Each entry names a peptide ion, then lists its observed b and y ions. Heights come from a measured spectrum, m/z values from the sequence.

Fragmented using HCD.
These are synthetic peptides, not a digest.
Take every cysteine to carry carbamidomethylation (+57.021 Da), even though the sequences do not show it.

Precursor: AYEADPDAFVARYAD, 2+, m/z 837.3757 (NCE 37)
[134.045,1] = y1
[205.082,1] = y2
[235.108,59] = b2
[364.150,25] = b3
[368.145,2] = y3
[435.187,2] = b4
[524.246,7] = y4
[595.283,19] = y5
[694.352,15] = y6
[841.420,17] = y7
[912.457,57] = y8
[1027.484,12] = y9
[1124.537,100] = y10
[1239.564,9] = y11
[1310.601,6] = y12
[1439.644,3] = y13

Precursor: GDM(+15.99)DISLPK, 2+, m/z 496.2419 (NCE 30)
[147.113,16] = y1
[173.056,9] = b2
[244.166,100] = y2
[320.091,9] = b3
[357.250,11] = y3
[410.218,16] = y7++
[435.118,11] = b4
[444.282,36] = y4
[467.731,4] = y8++
[548.202,3] = b5
[557.366,16] = y5
[635.234,3] = b6
[672.393,36] = y6
[748.318,2] = b7
[819.428,14] = y7

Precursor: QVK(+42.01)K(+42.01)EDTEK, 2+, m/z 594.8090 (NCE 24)
[147.113,17] = y1
[228.134,25] = b2
[276.155,10] = y2
[377.203,24] = y3
[396.193,2] = y6++
[398.240,34] = b3
[481.245,100] = y7++
[492.230,34] = y4
[530.780,10] = y8++
[568.345,2] = b4
[621.273,82] = y5
[697.388,2] = b5
[791.378,95] = y6
[812.415,3] = b6
[961.484,57] = y7
[1042.505,2] = b8
[1060.552,3] = y8

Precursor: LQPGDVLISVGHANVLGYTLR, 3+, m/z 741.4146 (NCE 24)
[242.150,46] = b2
[609.336,1] = y5
[693.878,3] = y13++
[722.420,2] = y6
[750.420,3] = y14++
[750.912,2] = b15++
[806.962,3] = y15++
[807.454,3] = b16++
[856.496,2] = y16++
[942.521,2] = y18++
[991.047,100] = y19++
[1200.648,2] = y11
[1386.749,2] = y13

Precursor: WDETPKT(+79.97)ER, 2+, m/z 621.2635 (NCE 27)
[175.119,26] = y1
[302.114,45] = b2
[304.162,77] = y2
[355.665,15] = y5++
[406.189,11] = y6++
[431.156,35] = b3
[470.710,39] = y7++
[528.224,36] = y8++
[532.204,31] = b4
[710.323,100] = y5
[757.352,12] = b6
[811.371,34] = y6
[938.366,7] = b7
[940.414,13] = y7
[1055.441,15] = y8